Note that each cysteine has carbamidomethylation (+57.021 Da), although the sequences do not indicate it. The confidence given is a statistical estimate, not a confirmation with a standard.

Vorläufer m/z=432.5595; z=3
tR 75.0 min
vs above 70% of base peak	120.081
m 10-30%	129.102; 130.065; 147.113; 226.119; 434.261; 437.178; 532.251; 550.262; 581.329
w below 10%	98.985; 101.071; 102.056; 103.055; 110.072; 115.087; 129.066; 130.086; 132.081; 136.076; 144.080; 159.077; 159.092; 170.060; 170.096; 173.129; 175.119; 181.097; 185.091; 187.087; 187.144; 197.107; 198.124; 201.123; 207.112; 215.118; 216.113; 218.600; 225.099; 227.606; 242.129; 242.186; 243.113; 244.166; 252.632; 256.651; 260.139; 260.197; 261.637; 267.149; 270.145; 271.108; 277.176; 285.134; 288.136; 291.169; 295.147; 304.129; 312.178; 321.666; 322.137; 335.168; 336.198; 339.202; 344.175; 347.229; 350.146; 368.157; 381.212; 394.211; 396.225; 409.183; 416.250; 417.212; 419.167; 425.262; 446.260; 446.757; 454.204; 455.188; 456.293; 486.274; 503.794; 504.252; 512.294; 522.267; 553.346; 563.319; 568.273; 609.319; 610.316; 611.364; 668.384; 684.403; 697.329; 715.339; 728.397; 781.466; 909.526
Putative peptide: ETHSIFFSSLK
Confidence: 99%
Modifications: none | Molecular formula: C60H90N14O18 | Calculated monoisotopic mass: 1294.6558 Da | Error: +0.7 ppm | Explained intensity: 55% | Protein's organism: Nematostella vectensis
Peak annotations:
147.113 y1+
260.197 y2+
347.229 y3+
434.261 y4+
581.329 y5+
291.169 y5++
728.397 y6+
368.157 b3+
455.188 b4+
568.273 b5+
715.339 b6+
129.102 y1-H2O+
130.086 y1-NH3+
242.186 y2-H2O+
416.250 y4-H2O+
563.319 y5-H2O+
350.146 b3-H2O+
437.178 b4-H2O+
550.262 b5-H2O+
697.329 b6-H2O+
102.056 a1+
173.129 int SI-CO
201.123 int SI
225.099 int HS
304.129 int FSS-H2O
322.137 int FSS
110.072 immonium H
120.081 immonium F
Likely co-fragmented peptide: WTPQLGVSLHR [z=3] - y1+ 175.119, b2+ 288.136, y2+ 312.178, y3+ 425.262, y4+ 512.294, y5+ 611.364, y6+ 668.384, y7+ 781.466, y8+ 909.526

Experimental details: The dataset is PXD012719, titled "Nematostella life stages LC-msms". Derived from Nematostella vectensis. Protein digestion was performed with trypsin. The instrument was Q Exactive, and the fragmentation method was HCD.